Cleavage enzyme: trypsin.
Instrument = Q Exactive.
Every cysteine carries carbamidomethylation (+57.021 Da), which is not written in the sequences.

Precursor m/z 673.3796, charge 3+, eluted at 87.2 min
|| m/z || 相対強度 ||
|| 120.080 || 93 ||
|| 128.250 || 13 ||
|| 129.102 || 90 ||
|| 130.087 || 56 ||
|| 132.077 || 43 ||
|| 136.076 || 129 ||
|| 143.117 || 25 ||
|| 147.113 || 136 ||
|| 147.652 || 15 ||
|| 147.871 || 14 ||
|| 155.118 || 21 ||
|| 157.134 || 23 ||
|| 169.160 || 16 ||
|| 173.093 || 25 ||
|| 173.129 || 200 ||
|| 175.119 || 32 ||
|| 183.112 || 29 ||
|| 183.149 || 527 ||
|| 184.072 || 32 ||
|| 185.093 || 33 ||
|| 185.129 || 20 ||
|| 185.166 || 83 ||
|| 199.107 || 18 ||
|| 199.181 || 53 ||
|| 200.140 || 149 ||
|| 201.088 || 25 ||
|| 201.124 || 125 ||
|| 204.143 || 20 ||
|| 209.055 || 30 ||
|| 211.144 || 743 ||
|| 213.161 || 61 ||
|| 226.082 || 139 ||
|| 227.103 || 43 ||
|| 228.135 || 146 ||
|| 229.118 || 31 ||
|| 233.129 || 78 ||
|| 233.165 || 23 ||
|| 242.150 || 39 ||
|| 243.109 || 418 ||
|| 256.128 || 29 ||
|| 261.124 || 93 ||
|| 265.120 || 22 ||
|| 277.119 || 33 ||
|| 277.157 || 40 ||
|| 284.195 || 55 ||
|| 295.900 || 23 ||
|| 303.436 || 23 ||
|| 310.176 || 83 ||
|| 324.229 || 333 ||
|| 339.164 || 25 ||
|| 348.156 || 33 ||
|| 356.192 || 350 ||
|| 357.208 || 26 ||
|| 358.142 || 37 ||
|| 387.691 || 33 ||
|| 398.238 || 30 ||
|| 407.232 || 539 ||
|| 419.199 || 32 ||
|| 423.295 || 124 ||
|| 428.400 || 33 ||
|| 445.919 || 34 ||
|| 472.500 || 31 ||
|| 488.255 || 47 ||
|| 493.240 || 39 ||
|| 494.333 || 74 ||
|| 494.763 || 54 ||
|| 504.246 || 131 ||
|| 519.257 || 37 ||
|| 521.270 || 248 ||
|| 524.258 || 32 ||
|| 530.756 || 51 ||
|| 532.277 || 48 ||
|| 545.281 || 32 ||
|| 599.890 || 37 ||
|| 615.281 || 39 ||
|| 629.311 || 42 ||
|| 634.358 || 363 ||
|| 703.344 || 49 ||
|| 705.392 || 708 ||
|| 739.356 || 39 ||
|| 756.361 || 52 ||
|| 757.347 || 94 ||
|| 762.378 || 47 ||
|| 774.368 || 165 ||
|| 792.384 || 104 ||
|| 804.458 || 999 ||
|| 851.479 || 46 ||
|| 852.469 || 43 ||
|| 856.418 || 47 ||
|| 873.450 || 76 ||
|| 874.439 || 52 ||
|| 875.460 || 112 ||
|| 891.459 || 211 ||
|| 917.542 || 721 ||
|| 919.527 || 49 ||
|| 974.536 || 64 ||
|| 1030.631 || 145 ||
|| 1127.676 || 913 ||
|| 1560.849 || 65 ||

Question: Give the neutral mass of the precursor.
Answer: Mass (neutral) 2017.117 Da, computed as (m/z − 1.00728) × 3.

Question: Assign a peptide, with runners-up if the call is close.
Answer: NQIYTTAVPLIVAINPYK 0.99

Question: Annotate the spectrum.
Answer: 147.113 (y1); 310.176 (y2); 407.232 (y3); 521.270 (y4); 634.358 (y5); 705.392 (y6); 804.458 (y7); 917.542 (y8); 1030.631 (y9); 1127.676 (y10); 243.109 (b2); 356.192 (b3); 519.257 (b4); 792.384 (b7); 891.459 (b8); 129.102 (y1-H2O); 130.087 (y1-NH3); 504.246 (y4-NH3); 226.082 (b2-NH3); 339.164 (b3-NH3); 703.344 (b6-H2O); 774.368 (b7-H2O); 873.450 (b8-H2O); 874.439 (b8-NH3); 157.134 (int. AI-CO); 173.093 (int. TA); 183.149 (int. PL-CO); 185.129 (int. AI); 185.166 (int. IV-CO); 200.140 (int. IN-CO); 211.144 (int. PL); 213.161 (int. IV); 228.135 (int. IN); 233.129 (int. PY-CO); 242.150 (int. QI); 261.124 (int. PY); 265.120 (int. YT); 277.157 (int. IY); 284.195 (int. IVA); 324.229 (int. PLI); 398.238 (int. VAIN); 423.295 (int. VPLI); 494.333 (int. PLIVA); 136.076 (Imm-Y)

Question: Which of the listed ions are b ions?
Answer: b2, b3, b4, b7 and b8.

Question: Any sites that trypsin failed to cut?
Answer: Zero missed sites.

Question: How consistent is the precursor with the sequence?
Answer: theoretical_mz=673.3822; error=-3.9 ppm.

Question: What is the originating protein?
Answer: Myosin-A (MyoA, Q8IDR3), residues 124 to 141.